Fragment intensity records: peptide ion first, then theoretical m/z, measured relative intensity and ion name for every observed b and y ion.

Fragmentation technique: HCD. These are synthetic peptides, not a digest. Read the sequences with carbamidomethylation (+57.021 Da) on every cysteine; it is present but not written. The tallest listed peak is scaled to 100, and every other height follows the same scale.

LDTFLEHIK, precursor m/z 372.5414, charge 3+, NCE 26
peak(147.1128, 17) <y(1)+>
peak(199.1315, 2) <y(3)++>
peak(229.1183, 20) <b(2)+>
peak(260.1969, 17) <y(2)+>
peak(320.1949, 5) <y(5)++>
peak(330.1660, 3) <b(3)+>
peak(393.7291, 32) <y(6)++>
peak(397.2558, 28) <y(3)+>
peak(444.2529, 14) <y(7)++>
peak(477.2344, 3) <b(4)+>
peak(501.7664, 11) <y(8)++>
peak(526.2984, 46) <y(4)+>
peak(639.3824, 100) <y(5)+>
peak(786.4509, 62) <y(6)+>
peak(856.4199, 2) <b(7)+>

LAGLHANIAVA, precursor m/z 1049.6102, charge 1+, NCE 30
peak(492.2929, 56) <b(5)+>
peak(563.3300, 69) <b(6)+>
peak(677.3729, 97) <b(7)+>
peak(695.3835, 14) <y(7)+>
peak(790.4570, 100) <b(8)+>
peak(861.4941, 97) <b(9)+>
peak(865.4890, 5) <y(9)+>
peak(960.5625, 53) <b(10)+>

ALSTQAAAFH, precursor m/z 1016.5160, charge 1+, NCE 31
peak(156.0768, 100) <y(1)+>
peak(185.1284, 10) <b(2)+>
peak(272.1605, 10) <b(3)+>
peak(303.1452, 71) <y(2)+>
peak(373.2082, 6) <b(4)+>
peak(374.1823, 72) <y(3)+>
peak(445.2194, 65) <y(4)+>
peak(501.2667, 14) <b(5)+>
peak(516.2565, 50) <y(5)+>
peak(572.3038, 29) <b(6)+>
peak(643.3409, 38) <b(7)+>
peak(644.3151, 12) <y(6)+>
peak(714.3781, 28) <b(8)+>
peak(745.3628, 14) <y(7)+>
peak(832.3948, 18) <y(8)+>
peak(861.4465, 9) <b(9)+>

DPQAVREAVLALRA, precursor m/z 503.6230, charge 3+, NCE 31
peak(272.1843, 18) <y(5)++>
peak(359.2401, 32) <y(3)+>
peak(398.7010, 5) <b(7)++>
peak(430.2773, 100) <y(4)+>
peak(434.2196, 9) <b(8)++>
peak(483.7538, 9) <b(9)++>
peak(499.8089, 18) <y(9)++>
peak(543.3613, 91) <y(5)+>
peak(549.3431, 73) <y(10)++>
peak(642.4297, 18) <y(6)+>
peak(867.4319, 9) <b(8)+>
peak(966.5003, 5) <b(9)+>

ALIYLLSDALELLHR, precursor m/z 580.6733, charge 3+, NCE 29
peak(175.1190, 17) <y(1)+>
peak(185.1284, 100) <b(2)+>
peak(298.2125, 38) <b(3)+>
peak(312.1779, 25) <y(2)+>
peak(334.1979, 1) <y(5)++>
peak(390.7400, 2) <y(6)++>
peak(425.2619, 17) <y(3)+>
peak(426.2585, 7) <y(7)++>
peak(461.2758, 9) <b(4)+>
peak(483.7720, 6) <y(8)++>
peak(527.2880, 30) <y(9)++>
peak(538.3460, 14) <y(4)+>
peak(574.3599, 3) <b(5)+>
peak(583.8300, 57) <y(10)++>
peak(640.3721, 62) <y(11)++>
peak(667.3886, 17) <y(5)+>
peak(721.9037, 79) <y(12)++>
peak(778.4457, 38) <y(13)++>
peak(780.4727, 10) <y(6)+>
peak(851.5098, 9) <y(7)+>
peak(966.5367, 10) <y(8)+>
peak(1053.5687, 29) <y(9)+>
peak(1166.6528, 16) <y(10)+>
peak(1279.7368, 4) <y(11)+>